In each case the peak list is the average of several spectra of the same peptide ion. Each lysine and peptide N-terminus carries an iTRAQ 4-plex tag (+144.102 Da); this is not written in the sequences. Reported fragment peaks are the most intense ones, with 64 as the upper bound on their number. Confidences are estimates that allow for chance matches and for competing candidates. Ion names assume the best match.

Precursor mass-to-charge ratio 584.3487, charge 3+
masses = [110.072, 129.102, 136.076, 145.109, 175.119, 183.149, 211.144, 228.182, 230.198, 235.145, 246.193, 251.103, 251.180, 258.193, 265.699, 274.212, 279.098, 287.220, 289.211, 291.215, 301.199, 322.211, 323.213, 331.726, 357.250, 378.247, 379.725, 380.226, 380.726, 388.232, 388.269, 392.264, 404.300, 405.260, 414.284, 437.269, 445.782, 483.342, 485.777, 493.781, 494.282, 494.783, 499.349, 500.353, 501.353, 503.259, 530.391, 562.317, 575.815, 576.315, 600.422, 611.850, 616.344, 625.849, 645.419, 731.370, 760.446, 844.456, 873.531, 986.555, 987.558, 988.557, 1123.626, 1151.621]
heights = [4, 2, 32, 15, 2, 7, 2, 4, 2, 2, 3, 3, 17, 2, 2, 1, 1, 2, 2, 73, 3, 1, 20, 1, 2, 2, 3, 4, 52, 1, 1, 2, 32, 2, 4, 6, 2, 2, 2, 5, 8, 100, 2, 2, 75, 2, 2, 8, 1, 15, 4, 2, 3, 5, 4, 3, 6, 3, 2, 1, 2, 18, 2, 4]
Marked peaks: y1 +K 291.215, y2 +L 404.300, y3 +P 501.353, y3 2+ 251.180, y4 +V 600.422, b1 +I 258.193, b2 +K 530.391, b2 2+ 265.699, b3 +D 645.419, b3 2+ 323.213, b4 +D 760.446, b4 2+ 380.726, b5 +L 873.531, b5 2+ 437.269, b6 +D 988.557, b6 2+ 494.783, b7 +Y 1151.621, b7 2+ 576.315, b8 2+ +V 625.849, y3-H2O 483.342, b6-H2O 2+ 485.777, a1 230.198, a7 1123.626, internal-PL-CO 183.149, internal-PL 211.144, internal-DY-CO 251.103, internal-DY 279.098, internal-KD 388.232, internal-KDD 503.259, internal-KDDL 616.344, imm Y 136.076, intact tag 145.109
Proposed sequence: IKDDLDYVPLK
Conf.: 99%
Mods: only the fixed ones
Calculated monoisotopic mass: 1750.0242 Da
Source protein: Inositol-3-phosphate synthase 1 (INO1, Q8I3Y8)
Position in protein: 187-197
Organism: Plasmodium falciparum
Residues the ladder does not order: none

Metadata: Material from Plasmodium falciparum was analysed. Fragmented using HCD.